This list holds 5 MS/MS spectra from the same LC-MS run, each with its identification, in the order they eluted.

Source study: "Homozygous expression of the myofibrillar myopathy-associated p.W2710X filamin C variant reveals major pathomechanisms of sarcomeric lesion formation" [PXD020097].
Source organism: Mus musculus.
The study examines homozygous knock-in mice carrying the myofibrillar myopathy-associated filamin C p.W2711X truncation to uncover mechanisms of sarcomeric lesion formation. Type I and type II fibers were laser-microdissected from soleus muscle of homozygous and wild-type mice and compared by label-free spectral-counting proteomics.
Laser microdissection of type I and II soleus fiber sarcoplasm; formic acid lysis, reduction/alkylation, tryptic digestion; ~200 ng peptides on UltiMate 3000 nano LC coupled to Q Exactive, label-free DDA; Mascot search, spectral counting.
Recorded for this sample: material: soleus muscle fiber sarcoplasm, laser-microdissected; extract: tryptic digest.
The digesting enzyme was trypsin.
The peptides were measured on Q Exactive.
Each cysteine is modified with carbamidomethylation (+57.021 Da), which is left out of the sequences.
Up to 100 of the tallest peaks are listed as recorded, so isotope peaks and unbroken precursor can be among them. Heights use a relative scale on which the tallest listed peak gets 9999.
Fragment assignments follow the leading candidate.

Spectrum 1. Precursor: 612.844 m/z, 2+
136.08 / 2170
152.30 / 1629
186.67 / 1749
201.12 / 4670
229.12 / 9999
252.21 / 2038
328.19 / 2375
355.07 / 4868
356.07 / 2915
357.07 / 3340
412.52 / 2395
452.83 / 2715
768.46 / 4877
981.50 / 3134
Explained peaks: 768.46 [y7], 229.12 [b2], 328.19 [b3], 201.12 [a2]
Leading candidate: VEVEPAKVPEK - strong, 90%

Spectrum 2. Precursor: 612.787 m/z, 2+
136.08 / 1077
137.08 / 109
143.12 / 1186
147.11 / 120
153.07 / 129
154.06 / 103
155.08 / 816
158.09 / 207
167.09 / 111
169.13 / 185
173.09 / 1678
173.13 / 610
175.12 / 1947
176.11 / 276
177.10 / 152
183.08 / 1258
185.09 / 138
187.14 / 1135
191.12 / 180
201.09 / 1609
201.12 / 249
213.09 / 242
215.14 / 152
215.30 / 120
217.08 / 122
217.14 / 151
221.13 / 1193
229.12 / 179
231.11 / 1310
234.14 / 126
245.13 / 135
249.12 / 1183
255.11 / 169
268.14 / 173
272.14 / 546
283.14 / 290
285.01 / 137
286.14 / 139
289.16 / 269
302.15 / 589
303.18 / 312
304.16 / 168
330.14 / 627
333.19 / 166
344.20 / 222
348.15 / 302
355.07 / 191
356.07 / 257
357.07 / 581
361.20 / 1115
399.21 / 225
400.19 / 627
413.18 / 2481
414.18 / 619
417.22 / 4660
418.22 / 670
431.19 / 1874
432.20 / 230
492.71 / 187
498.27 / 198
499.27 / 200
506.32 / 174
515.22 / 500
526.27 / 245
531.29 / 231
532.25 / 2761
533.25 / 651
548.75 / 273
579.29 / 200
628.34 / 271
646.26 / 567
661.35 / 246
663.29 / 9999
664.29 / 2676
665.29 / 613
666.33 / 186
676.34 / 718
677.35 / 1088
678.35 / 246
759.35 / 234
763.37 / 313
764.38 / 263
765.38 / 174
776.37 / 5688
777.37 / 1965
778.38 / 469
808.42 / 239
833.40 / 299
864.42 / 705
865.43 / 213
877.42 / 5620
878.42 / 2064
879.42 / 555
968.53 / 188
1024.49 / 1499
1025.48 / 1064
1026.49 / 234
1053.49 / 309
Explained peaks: 175.12 [y1], 289.16 [y2], 417.22 [y3], 532.25 [y4], 663.29 [y5], 776.37 [y6], 877.42 [y7], 1024.49 [y8], 201.09 [b2], 348.15 [b3], 158.09 [y1-NH3], 272.14 [y2-NH3], 399.21 [y3-H2O], 400.19 [y3-NH3], 515.22 [y4-NH3], 646.26 [y5-NH3], 759.35 [y6-NH3], 183.08 [b2-H2O], 330.14 [b3-H2O], 431.19 [b4-H2O], 173.09 [a2], 187.14 [int(TI-CO)], 215.14 [int(TI)], 217.14 [int(IM-CO)], 221.13 [int(FT-CO)], 231.11 [int(FT-H2O)], 245.13 [int(IM)], 249.12 [int(FT)], 418.22 [y3 13C], 432.20 [b4-H2O 13C], 533.25 [y4 13C], 664.29 [y5 13C], 665.29 [y5 13C2], 777.37 [y6 13C], 778.38 [y6 13C2], 878.42 [y7 13C], 879.42 [y7 13C2], 1025.48 [y8 13C], 1026.49 [y8 13C2]
Leading candidate: EAFTIMDQNR - very strong, 99%

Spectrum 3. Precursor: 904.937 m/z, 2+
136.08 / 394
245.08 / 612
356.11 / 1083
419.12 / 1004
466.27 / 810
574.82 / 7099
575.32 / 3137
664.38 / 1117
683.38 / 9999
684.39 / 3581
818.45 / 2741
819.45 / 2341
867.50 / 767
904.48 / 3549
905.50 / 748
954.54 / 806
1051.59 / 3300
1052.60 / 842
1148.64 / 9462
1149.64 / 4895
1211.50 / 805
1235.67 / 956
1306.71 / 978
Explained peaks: 683.38 [y7], 867.50 [y9], 954.54 [y10], 1051.59 [y11], 1148.64 [y12], 574.82 [y12++], 1235.67 [y13], 1306.71 [y14], 356.11 [b3-H2O], 245.08 [int(ED)], 466.27 [int(PPSAL)], 575.32 [y12++ 13C], 684.39 [y7 13C], 1052.60 [y11 13C], 1149.64 [y12 13C]
Leading candidate: EEDEASPPSALPPGLGSR - strong, 90%

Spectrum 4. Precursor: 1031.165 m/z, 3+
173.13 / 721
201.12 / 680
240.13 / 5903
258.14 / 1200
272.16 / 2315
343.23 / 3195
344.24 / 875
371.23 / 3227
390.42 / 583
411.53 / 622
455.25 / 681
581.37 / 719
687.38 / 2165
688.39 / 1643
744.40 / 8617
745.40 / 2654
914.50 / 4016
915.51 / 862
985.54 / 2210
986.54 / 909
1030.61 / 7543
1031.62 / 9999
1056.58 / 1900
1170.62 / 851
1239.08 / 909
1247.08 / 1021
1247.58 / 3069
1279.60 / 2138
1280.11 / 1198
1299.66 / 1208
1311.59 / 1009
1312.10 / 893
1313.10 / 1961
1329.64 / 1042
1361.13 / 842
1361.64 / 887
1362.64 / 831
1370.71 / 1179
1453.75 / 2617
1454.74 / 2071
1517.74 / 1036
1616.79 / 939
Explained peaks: 687.38 [y7], 744.40 [y8], 914.50 [y10], 985.54 [y11], 1056.58 [y12], 1170.62 [y13], 1299.66 [y14], 1370.71 [y15], 1517.74 [y16], 1616.79 [y17], 1247.08 [y24++], 1311.59 [y25++], 1361.13 [y26++], 201.12 [b2], 258.14 [b3], 371.23 [b4], 1453.75 [y16-CH4SO], 1279.60 [y25-CH4SO++], 240.13 [b3-H2O], 173.13 [a2], 343.23 [a4], 272.16 [int(TGL)], 344.24 [a4 13C], 688.39 [y7 13C], 745.40 [y8 13C], 915.51 [y10 13C], 986.54 [y11 13C], 1280.11 [y25-CH4SO++ 13C], 1312.10 [y25++ 13C], 1454.74 [y16-CH4SO 13C]
Leading candidate: VTGLVEGNEYEFHVM[Oxidation]AENAAGIGPASGISR - very strong, 99%

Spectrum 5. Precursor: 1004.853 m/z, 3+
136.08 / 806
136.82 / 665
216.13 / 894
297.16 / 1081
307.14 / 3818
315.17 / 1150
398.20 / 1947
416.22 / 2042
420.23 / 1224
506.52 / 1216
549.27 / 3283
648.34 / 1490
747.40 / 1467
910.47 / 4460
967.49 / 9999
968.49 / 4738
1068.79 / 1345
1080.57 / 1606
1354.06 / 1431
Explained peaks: 307.14 [y2], 420.23 [y3], 549.27 [y4], 648.34 [y5], 747.40 [y6], 910.47 [y7], 967.49 [y8], 1080.57 [y9], 315.17 [b3], 416.22 [b4], 297.16 [b3-H2O], 398.20 [b4-H2O], 216.13 [int(SK)], 136.08 [imm(Y)], 968.49 [y8 13C]
Leading candidate: NSITLAWSKPIYDGGSEILGYVVEICK - strong, 90%